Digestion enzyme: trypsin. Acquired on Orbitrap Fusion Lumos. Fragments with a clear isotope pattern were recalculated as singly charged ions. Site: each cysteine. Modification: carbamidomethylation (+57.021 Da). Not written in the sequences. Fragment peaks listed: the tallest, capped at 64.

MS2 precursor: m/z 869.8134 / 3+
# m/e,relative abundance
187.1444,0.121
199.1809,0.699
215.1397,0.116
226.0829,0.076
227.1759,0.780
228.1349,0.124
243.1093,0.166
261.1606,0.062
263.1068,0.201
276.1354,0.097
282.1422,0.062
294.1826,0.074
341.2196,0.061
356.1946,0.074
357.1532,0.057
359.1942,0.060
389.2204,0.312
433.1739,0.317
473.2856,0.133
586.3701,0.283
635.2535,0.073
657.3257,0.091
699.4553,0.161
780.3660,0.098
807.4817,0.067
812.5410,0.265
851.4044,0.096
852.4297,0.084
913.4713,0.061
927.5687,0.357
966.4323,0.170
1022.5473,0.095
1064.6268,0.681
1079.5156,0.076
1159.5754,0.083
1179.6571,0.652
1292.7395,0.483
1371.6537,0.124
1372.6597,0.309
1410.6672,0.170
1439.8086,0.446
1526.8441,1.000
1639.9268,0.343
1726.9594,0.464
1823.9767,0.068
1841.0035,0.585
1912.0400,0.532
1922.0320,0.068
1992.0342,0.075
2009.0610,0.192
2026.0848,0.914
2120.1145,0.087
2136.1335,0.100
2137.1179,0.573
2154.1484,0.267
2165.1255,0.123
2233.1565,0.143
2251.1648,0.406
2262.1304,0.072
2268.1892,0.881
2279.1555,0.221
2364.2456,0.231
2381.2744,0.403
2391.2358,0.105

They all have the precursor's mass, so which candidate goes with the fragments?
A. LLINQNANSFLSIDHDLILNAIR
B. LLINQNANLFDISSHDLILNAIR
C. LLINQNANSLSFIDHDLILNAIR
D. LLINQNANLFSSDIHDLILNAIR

C fits best.

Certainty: 99%
Peak assignments:
- 199.1809: a2
- 227.1759: b2
- 228.1349: int(IN)
- 243.1093: int(NQ)
- 261.1606: int(FI)
- 341.2196: int(LIN)
- 356.1946: int(INQ)
- 357.1532: int(NQN)
- 473.2856: y4
- 586.3701: y5
- 699.4553: y6
- 812.5410: y7
- 927.5687: y8
- 1064.6268: y9
- 1179.6571: y10
- 1292.7395: y11
- 1439.8086: y12
- 1526.8441: y13
- 1639.9268: y14
- 1726.9594: y15
- 1823.9767: y16-NH3
- 1841.0035: y16
- 1912.0400: y17
- 2009.0610: y18-NH3
- 2026.0848: y18
- 2136.1335: y19-H2O
- 2137.1179: y19-NH3
- 2154.1484: y19
- 2251.1648: y20-NH3
- 2268.1892: y20
- 2364.2456: y21-NH3
- 2381.2744: y21